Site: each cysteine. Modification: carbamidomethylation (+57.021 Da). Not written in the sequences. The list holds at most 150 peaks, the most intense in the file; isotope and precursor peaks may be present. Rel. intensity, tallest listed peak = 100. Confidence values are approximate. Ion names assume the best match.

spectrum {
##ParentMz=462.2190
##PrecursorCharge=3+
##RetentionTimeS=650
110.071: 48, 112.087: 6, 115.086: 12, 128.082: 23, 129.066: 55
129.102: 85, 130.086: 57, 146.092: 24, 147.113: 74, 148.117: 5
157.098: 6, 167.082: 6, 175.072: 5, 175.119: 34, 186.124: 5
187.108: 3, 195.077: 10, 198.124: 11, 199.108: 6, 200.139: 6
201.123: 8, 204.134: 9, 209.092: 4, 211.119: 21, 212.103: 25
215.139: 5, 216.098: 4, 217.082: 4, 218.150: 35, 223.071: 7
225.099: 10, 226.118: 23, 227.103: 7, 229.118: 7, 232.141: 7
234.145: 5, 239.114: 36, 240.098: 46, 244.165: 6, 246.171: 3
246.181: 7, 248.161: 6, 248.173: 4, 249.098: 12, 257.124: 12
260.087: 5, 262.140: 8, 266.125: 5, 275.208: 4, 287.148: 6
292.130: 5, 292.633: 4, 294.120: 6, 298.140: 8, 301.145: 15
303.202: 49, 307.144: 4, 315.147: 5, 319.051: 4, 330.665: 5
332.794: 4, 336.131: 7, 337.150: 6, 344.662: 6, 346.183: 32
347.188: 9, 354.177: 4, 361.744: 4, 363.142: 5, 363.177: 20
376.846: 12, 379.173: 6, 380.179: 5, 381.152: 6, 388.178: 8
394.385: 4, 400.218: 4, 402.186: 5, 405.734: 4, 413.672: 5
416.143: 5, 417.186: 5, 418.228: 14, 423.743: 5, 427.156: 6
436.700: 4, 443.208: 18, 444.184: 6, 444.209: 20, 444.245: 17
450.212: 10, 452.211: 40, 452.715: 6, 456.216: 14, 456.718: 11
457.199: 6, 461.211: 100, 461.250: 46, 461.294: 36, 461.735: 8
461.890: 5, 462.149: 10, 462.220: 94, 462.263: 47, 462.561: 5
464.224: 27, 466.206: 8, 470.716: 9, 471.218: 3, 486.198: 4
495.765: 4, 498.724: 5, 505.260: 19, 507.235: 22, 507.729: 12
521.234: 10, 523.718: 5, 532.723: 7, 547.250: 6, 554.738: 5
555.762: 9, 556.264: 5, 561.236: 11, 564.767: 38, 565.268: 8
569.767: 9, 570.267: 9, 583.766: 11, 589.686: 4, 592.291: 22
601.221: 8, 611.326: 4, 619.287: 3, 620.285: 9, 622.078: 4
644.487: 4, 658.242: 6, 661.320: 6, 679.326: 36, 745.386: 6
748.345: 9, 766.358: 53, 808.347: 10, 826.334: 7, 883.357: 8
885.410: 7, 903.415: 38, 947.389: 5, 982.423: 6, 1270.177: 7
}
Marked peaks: 462.22 = p 3+, 129.10 = y1-H2O, 147.11 = y1, 130.09 = y1-NH3, 766.36 = y8, 303.20 = y3, 110.07 = Imm-H, 240.10 = b2-NH3, 452.21 = y9 2+, 903.42 = y9, 564.77 = y11 2+, 239.11 = b2-H2O, 679.33 = y7, 464.22 = b4-H2O, 226.12 = int(QP), 507.24 = y10-H2O 2+, 592.29 = y6, 363.18 = int(PQH), 505.26 = y5, 443.21 = y9-H2O 2+, 301.15 = b5-H2O 2+, 456.22 = p-H2O 3+, 418.23 = y4, 507.73 = y10-NH3 2+, 376.85 = y11 3+, 257.12 = b2, 198.12 = int(QP-CO), 561.24 = b11-H2O 2+, 450.21 = int(PQHS), 225.10 = int(HS), 748.35 = y8-H2O, 620.29 = y12-NH3 2+, 555.76 = y11-H2O 2+, 565.27 = y11 2+ isotope, 388.18 = b7-H2O 2+, 246.18 = y2, 885.41 = y9-H2O, 532.72 = b10-H2O 2+, 452.72 = y9 2+ isotope, 337.15 = b3-NH3, 157.10 = int(GV), 661.32 = y7-H2O, 344.66 = b6-H2O 2+, 556.26 = y11-H2O 2+ isotope, 175.07 = int(SS), 148.12 = y1 isotope, 260.09 = int(SN(+0.98)G), 266.13 = int(QH), 400.22 = y4-H2O, 354.18 = b3
What it could be:
  QQPQHSSSSN(+0.98)GVK [near certain]
Formula: C55H89N19O23; Calculated monoisotopic mass: 1383.6379 Da; Neutral mass: 1383.635 Da; Order taken from the database: none

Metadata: Organism: Homo sapiens. The protease here was trypsin. The method of fragmentation was HCD.